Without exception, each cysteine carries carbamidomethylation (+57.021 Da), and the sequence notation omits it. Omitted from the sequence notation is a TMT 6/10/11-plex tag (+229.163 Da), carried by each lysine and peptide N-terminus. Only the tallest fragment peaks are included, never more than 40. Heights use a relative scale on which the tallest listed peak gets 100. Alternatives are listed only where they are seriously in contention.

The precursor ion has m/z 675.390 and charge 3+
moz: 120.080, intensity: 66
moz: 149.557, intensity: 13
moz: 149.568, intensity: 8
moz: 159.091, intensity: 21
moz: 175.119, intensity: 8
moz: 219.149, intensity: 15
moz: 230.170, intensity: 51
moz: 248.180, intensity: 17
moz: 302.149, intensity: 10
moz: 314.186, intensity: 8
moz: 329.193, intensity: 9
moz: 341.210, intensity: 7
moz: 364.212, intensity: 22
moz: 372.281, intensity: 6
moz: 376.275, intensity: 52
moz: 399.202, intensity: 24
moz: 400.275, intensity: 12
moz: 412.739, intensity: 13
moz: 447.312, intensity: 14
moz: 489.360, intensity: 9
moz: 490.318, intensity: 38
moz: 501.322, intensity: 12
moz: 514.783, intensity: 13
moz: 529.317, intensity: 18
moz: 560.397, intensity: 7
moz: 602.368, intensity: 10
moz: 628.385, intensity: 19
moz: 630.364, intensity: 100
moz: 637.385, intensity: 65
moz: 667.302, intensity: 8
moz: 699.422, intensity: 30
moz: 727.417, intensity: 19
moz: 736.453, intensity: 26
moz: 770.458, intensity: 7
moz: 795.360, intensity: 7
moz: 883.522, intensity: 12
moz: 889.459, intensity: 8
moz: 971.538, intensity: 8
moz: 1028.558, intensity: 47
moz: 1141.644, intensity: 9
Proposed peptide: GITEPPFGLFVFNK
Certainty: 99%
Mods: only the fixed ones
Calculated mass: 2023.1548 Da
Explained intensity: 71%
Measured neutral mass: 2023.148 Da
Residues the ladder does not order: G1-I2, P6-F7
Fragment assignments:
moz: 120.080, intensity: 66, annotation: imm. F
moz: 149.557, intensity: 13, annotation: ?
moz: 149.568, intensity: 8, annotation: ?
moz: 159.091, intensity: 21, annotation: ?
moz: 175.119, intensity: 8, annotation: ?
moz: 219.149, intensity: 15, annotation: ?
moz: 230.170, intensity: 51, annotation: intact tag
moz: 248.180, intensity: 17, annotation: ?
moz: 302.149, intensity: 10, annotation: int. PFG
moz: 314.186, intensity: 8, annotation: ?
moz: 329.193, intensity: 9, annotation: ?
moz: 341.210, intensity: 7, annotation: ?
moz: 364.212, intensity: 22, annotation: ?
moz: 372.281, intensity: 6, annotation: a2
moz: 376.275, intensity: 52, annotation: y1
moz: 399.202, intensity: 24, annotation: int. PPFG
moz: 400.275, intensity: 12, annotation: b2
moz: 412.739, intensity: 13, annotation: ?
moz: 447.312, intensity: 14, annotation: ?
moz: 489.360, intensity: 9, annotation: ?
moz: 490.318, intensity: 38, annotation: y2
moz: 501.322, intensity: 12, annotation: b3
moz: 514.783, intensity: 13, annotation: ?
moz: 529.317, intensity: 18, annotation: ?
moz: 560.397, intensity: 7, annotation: ?
moz: 602.368, intensity: 10, annotation: a4
moz: 628.385, intensity: 19, annotation: ?
moz: 630.364, intensity: 100, annotation: b4
moz: 637.385, intensity: 65, annotation: y3
moz: 667.302, intensity: 8, annotation: ?
moz: 699.422, intensity: 30, annotation: a5
moz: 727.417, intensity: 19, annotation: b5
moz: 736.453, intensity: 26, annotation: y4
moz: 770.458, intensity: 7, annotation: ?
moz: 795.360, intensity: 7, annotation: ?
moz: 883.522, intensity: 12, annotation: y5
moz: 889.459, intensity: 8, annotation: ?
moz: 971.538, intensity: 8, annotation: b7
moz: 1028.558, intensity: 47, annotation: b8
moz: 1141.644, intensity: 9, annotation: b9

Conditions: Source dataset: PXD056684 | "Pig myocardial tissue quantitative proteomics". Origin (species): Sus scrofa domesticus. Sample details: strain: Large White; material: myocardial tissue. The enzyme used for digestion was trypsin. Setup: Orbitrap Fusion, HCD.